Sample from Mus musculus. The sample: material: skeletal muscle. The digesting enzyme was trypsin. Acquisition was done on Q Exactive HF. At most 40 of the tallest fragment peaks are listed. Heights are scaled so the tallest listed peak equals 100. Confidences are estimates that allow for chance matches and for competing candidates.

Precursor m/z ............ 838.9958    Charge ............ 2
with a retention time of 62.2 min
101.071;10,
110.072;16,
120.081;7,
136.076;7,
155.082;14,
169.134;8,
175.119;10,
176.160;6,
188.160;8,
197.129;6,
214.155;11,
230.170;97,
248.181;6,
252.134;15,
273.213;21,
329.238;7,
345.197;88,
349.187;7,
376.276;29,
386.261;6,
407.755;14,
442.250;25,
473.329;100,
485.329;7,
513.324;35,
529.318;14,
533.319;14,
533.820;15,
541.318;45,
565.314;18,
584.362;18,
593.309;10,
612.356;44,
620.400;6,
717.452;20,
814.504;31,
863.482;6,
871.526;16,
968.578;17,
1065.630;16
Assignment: (+229.16)-DPVAPPGPPFPK(+229.16), 0.99
Formula: C75[13C]8H127N15[15N]2O19 | Theoretical neutral mass: 1675.9703 Da | Precursor error: +4.0 ppm | Explained intensity: 81% | Source protein: Titin (Ttn, A2ASS6) | Location: 18206-18217
Labelled peaks:
101.071;10 n/a,
110.072;16 n/a,
120.081;7 Imm-F,
136.076;7 n/a,
155.082;14 int(PG),
169.134;8 int(PV-CO),
175.119;10 n/a,
176.160;6 n/a,
188.160;8 n/a,
197.129;6 int(PV),
214.155;11 n/a,
230.170;97 tag ion,
248.181;6 n/a,
252.134;15 int(PPG),
273.213;21 n/a,
329.238;7 n/a,
345.197;88 b1,
349.187;7 int(PPGP),
376.276;29 y1,
386.261;6 n/a,
407.755;14 n/a,
442.250;25 b2,
473.329;100 y2,
485.329;7 n/a,
513.324;35 a3,
529.318;14 n/a,
533.319;14 y8++,
533.820;15 y8++ iso1,
541.318;45 b3,
565.314;18 n/a,
584.362;18 a4,
593.309;10 int(PPGPPF),
612.356;44 b4,
620.400;6 y3,
717.452;20 y4,
814.504;31 y5,
863.482;6 b7,
871.526;16 y6,
968.578;17 y7,
1065.630;16 y8